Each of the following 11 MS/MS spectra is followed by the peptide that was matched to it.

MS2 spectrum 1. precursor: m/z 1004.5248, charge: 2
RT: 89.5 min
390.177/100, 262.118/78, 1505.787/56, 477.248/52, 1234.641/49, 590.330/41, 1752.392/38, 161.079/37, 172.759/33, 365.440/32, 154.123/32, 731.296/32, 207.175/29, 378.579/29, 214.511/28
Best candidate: FNQIGTLTETLEAIQMAK
Confidence in the match: highly likely
Theoretical neutral mass: 2007.0347 Da; Share of listed intensity explained: 56%; Backbone bonds with an ion: 6 of 17
Peak annotations: 262.118 is b2; 390.177 is b3; 477.248 is y4; 590.330 is y5; 1234.641 is y11; 1505.787 is y14

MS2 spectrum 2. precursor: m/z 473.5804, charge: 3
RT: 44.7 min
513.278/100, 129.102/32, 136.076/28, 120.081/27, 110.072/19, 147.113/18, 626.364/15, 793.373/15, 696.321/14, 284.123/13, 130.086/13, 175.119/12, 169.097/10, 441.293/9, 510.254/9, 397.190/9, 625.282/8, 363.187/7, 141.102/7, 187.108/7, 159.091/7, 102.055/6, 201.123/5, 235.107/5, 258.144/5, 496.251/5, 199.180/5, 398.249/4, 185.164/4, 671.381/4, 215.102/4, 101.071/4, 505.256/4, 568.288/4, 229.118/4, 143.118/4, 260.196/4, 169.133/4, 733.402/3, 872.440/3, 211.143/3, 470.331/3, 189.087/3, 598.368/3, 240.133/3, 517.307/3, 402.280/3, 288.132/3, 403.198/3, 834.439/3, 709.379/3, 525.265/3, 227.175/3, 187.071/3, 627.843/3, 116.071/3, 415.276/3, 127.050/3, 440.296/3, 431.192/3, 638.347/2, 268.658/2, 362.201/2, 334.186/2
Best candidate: RLAGDLPADFSEK
Confidence in the match: almost certain
Theoretical neutral mass: 1417.7201 Da; Share of listed intensity explained: 65%; Backbone bonds with an ion: 8 of 12
Peak annotations: 102.055 is E immonium; 120.081 is F immonium; 129.102 is y1-H2O; 130.086 is y1-NH3; 141.102 is internal PA-CO; 147.113 is y1; 169.097 is internal PA; 187.071 is internal AD; 201.123 is internal DL-CO; 211.143 is internal LP; 229.118 is internal DL; 235.107 is internal FS; 258.144 is y2-H2O; 284.123 is internal PAD; 363.187 is y3; 397.190 is y7++; 398.249 is b4; 431.192 is internal PADF; 496.251 is b5-NH3; 510.254 is y4; 513.278 is b5; 598.368 is a6; 625.282 is y5; 626.364 is b6; 696.321 is y6; 793.373 is y7

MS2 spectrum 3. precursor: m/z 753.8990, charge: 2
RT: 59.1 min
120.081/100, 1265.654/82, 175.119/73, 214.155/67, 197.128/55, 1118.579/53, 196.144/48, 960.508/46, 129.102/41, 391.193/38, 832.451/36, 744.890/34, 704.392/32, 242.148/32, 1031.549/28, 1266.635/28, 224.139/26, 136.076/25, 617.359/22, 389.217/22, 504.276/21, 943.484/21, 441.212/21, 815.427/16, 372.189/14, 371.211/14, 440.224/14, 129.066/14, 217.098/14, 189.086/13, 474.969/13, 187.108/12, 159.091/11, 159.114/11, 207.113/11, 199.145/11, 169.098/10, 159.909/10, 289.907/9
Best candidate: QLFSAQQSLITDR
Confidence in the match: almost certain
Theoretical neutral mass: 1505.7838 Da; Share of listed intensity explained: 68%; Backbone bonds with an ion: 10 of 12
Peak annotations: 120.081 is F immonium; 175.119 is y1; 214.155 is a2; 224.139 is b2-H2O; 242.148 is b2; 371.211 is b3-H2O; 372.189 is b3-NH3; 389.217 is b3; 391.193 is y3; 504.276 is y4; 617.359 is y5; 704.392 is y6; 744.890 is prec-H2O++; 815.427 is y7-NH3; 832.451 is y7; 943.484 is y8-NH3; 960.508 is y8; 1031.549 is y9; 1118.579 is y10; 1265.654 is y11

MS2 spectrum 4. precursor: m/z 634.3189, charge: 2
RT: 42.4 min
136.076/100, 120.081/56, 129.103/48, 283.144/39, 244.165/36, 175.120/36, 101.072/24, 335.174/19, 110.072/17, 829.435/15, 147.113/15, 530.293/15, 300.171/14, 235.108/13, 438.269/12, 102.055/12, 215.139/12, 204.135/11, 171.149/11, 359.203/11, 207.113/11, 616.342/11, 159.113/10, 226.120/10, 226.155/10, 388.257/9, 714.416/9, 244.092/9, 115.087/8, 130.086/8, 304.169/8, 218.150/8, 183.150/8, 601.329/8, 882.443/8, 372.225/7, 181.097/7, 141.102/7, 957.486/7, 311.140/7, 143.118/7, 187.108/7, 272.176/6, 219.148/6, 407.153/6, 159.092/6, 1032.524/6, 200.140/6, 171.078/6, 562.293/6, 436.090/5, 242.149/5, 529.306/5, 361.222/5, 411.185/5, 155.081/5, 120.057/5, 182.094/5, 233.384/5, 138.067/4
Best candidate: FYQDLAGTGAPK
Confidence in the match: almost certain
Theoretical neutral mass: 1266.6245 Da; Share of listed intensity explained: 54%; Backbone bonds with an ion: 8 of 11
Peak annotations: 101.072 is Q immonium; 120.081 is F immonium; 129.103 is y1-H2O; 130.086 is y1-NH3; 136.076 is Y immonium; 147.113 is y1; 226.120 is internal GAP; 226.155 is y2-H2O; 242.149 is internal LAG; 244.092 is internal QD; 244.165 is y2; 283.144 is a2; 311.140 is b2; 372.225 is y4; 407.153 is internal YQD; 530.293 is y6; 601.329 is y7; 714.416 is y8; 829.435 is y9; 957.486 is y10

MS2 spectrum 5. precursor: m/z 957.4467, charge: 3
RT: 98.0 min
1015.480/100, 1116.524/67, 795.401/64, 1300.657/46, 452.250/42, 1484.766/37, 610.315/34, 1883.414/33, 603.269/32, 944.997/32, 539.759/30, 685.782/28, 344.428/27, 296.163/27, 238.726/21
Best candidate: [Gln->pyro-Glu]-QAIDSDNNQTGQMLAALTGYGQGTFASK
Confidence in the match: highly likely
Theoretical neutral mass: 2869.3189 Da; Share of listed intensity explained: 67%; Backbone bonds with an ion: 8 of 27
Peak annotations: 296.163 is b3; 452.250 is y4; 610.315 is y6; 795.401 is y8; 1015.480 is y10; 1116.524 is y11; 1300.657 is y13; 1484.766 is y15

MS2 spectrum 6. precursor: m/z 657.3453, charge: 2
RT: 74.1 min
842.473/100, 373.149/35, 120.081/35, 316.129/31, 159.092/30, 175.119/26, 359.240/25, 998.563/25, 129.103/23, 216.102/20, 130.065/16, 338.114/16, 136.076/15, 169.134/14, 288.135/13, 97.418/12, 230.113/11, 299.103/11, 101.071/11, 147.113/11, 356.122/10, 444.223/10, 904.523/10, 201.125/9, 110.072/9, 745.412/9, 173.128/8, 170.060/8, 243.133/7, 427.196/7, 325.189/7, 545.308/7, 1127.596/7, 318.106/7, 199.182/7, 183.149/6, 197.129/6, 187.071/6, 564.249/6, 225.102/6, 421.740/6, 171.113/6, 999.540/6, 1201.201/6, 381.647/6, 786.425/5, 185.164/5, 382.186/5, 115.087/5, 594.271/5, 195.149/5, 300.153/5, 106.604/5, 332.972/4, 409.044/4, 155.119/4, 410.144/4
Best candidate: WEGVPSLADALR
Confidence in the match: almost certain
Theoretical neutral mass: 1312.6776 Da; Share of listed intensity explained: 49%; Backbone bonds with an ion: 7 of 11
Peak annotations: 159.092 is W immonium; 169.134 is internal VP-CO; 173.128 is internal SL-CO; 175.119 is y1; 187.071 is internal EG; 197.129 is internal VP; 201.125 is internal SL; 288.135 is a2; 300.153 is internal LAD; 316.129 is b2; 359.240 is y3; 373.149 is b3; 421.740 is y8++; 545.308 is y5; 842.473 is y8; 998.563 is y10; 1127.596 is y11

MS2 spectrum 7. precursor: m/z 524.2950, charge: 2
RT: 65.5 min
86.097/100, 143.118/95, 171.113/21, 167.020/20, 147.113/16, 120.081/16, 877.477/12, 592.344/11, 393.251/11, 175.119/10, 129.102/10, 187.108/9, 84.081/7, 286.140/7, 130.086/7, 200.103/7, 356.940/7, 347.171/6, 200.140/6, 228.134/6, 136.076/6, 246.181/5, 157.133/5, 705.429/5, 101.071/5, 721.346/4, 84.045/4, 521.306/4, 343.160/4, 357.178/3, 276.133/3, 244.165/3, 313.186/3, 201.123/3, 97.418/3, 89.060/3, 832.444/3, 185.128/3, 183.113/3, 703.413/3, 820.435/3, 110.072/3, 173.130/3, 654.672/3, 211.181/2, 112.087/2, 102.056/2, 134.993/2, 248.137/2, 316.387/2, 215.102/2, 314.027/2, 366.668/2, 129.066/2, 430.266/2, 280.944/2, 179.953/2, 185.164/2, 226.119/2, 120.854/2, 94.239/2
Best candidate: GLGDIAQFVK
Confidence in the match: almost certain
Theoretical neutral mass: 1046.5760 Da; Share of listed intensity explained: 76%; Backbone bonds with an ion: 8 of 9
Peak annotations: 84.045 is Q-NH3 immonium; 84.081 is K-NH3 immonium; 86.097 is L/I immonium; 101.071 is Q immonium; 120.081 is F immonium; 129.102 is y1-H2O; 130.086 is y1-NH3; 143.118 is a2; 147.113 is y1; 157.133 is internal IA-CO; 171.113 is b2; 185.128 is internal IA; 200.103 is internal AQ; 200.140 is a3; 228.134 is b3; 246.181 is y2; 248.137 is internal QF-CO; 276.133 is internal QF; 286.140 is internal LGD; 313.186 is internal IAQ; 343.160 is b4; 347.171 is internal AQF; 357.178 is internal GDIA; 393.251 is y3; 521.306 is y4; 592.344 is y5; 705.429 is y6; 877.477 is y8

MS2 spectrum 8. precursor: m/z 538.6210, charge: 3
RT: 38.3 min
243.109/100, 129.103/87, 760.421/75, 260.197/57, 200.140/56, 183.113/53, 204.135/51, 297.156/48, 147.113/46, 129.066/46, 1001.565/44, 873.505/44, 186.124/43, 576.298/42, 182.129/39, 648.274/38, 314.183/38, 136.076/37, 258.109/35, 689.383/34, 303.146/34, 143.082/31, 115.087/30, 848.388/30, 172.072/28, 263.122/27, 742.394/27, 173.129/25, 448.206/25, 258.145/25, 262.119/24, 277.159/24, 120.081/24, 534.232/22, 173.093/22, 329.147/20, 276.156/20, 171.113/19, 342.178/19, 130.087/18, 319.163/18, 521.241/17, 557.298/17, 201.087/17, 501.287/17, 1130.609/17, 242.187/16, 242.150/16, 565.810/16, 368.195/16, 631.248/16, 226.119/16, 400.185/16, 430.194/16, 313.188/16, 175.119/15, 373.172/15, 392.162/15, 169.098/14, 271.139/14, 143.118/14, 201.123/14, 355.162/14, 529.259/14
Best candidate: AGNVAAEGAIALKEDGK
Confidence in the match: almost certain
Theoretical neutral mass: 1612.8420 Da; Share of listed intensity explained: 50%; Backbone bonds with an ion: 13 of 16
Peak annotations: 129.066 is b2; 129.103 is y1-H2O; 130.087 is y1-NH3; 147.113 is y1; 186.124 is y2-H2O; 204.135 is y2; 242.150 is internal VAA; 243.109 is b3; 258.109 is internal AEG; 271.139 is internal GNV; 313.188 is internal GAIA; 314.183 is a4; 319.163 is y3; 329.147 is internal AAEG; 342.178 is b4; 355.162 is internal KED-H2O; 373.172 is internal KED; 430.194 is y4-H2O; 448.206 is y4; 501.287 is y10++; 557.298 is y11-NH3++; 565.810 is y11++; 576.298 is y5; 689.383 is y6; 760.421 is y7; 873.505 is y8; 1001.565 is y10; 1130.609 is y11

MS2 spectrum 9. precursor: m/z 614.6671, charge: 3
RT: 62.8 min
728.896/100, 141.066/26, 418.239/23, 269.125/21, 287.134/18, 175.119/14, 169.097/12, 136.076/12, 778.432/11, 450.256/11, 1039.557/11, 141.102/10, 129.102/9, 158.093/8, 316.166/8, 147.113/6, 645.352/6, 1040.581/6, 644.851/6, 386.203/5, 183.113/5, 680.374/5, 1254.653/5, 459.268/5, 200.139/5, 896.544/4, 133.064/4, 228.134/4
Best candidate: GTQVPAFLEIRPDGSVR
Confidence in the match: highly likely
Theoretical neutral mass: 1840.9795 Da; Share of listed intensity explained: 81%; Backbone bonds with an ion: 7 of 16
Peak annotations: 141.066 is b2-H2O; 141.102 is internal PA-CO; 158.093 is y1-NH3; 169.097 is internal PA; 175.119 is y1; 200.139 is internal QV-CO; 228.134 is internal QV; 269.125 is b3-H2O; 287.134 is b3; 316.166 is internal PAF; 386.203 is b4; 418.239 is y4; 450.256 is y8++; 644.851 is y11++; 645.352 is y11++ isotope; 680.374 is y12++; 728.896 is y13++; 778.432 is y14++

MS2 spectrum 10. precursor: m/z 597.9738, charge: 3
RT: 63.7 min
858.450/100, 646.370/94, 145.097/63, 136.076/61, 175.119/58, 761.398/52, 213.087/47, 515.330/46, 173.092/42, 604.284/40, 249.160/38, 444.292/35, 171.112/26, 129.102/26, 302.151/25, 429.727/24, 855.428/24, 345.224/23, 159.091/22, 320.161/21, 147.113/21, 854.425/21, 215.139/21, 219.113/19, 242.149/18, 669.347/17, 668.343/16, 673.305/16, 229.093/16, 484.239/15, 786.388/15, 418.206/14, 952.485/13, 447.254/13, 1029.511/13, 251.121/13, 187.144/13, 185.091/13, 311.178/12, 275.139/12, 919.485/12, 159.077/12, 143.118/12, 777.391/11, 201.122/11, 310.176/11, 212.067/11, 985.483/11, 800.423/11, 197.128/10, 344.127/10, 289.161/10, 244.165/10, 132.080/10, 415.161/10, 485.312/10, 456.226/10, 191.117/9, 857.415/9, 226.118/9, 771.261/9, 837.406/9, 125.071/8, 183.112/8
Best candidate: TAFATLSAGNPDMAVAVR
Confidence in the match: almost certain
Theoretical neutral mass: 1790.8985 Da; Share of listed intensity explained: 58%; Backbone bonds with an ion: 10 of 17
Peak annotations: 143.118 is internal AV-CO; 145.097 is a2; 159.077 is internal SA; 171.112 is internal AV; 173.092 is b2; 175.119 is y1; 183.112 is internal LS-H2O; 185.091 is internal PD-CO; 187.144 is internal TL-CO; 191.117 is internal AF-CO; 197.128 is internal TL-H2O; 201.122 is internal LS; 213.087 is internal PD; 215.139 is internal TL; 219.113 is internal AF; 242.149 is internal AVA; 302.151 is b3-H2O; 320.161 is b3; 344.127 is internal PDM; 345.224 is y3; 429.727 is y8++; 444.292 is y4; 515.330 is y5; 646.370 is y6; 761.398 is y7; 858.450 is y8; 1029.511 is y10

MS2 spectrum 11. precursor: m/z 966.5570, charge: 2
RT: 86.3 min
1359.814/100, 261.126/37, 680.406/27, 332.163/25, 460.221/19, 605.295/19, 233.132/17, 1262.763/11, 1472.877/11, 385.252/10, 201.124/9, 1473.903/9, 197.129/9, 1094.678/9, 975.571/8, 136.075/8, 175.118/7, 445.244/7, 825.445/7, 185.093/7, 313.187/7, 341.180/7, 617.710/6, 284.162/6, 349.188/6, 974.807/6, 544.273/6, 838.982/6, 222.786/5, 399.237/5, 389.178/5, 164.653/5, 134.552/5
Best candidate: M[Oxidation]LAQLPPALQNLQLPLR
Confidence in the match: almost certain
Theoretical neutral mass: 1931.1026 Da; Share of listed intensity explained: 67%; Backbone bonds with an ion: 8 of 16
Peak annotations: 175.118 is y1; 197.129 is b2-CH4SO; 233.132 is a2; 261.126 is b2; 313.187 is internal LAQ; 332.163 is b3; 385.252 is y3; 460.221 is b4; 680.406 is y12++; 1094.678 is y9; 1262.763 is y11; 1359.814 is y12; 1472.877 is y13

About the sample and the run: The proteins had been digested by trypsin. Data were collected with HCD fragmentation on Q Exactive.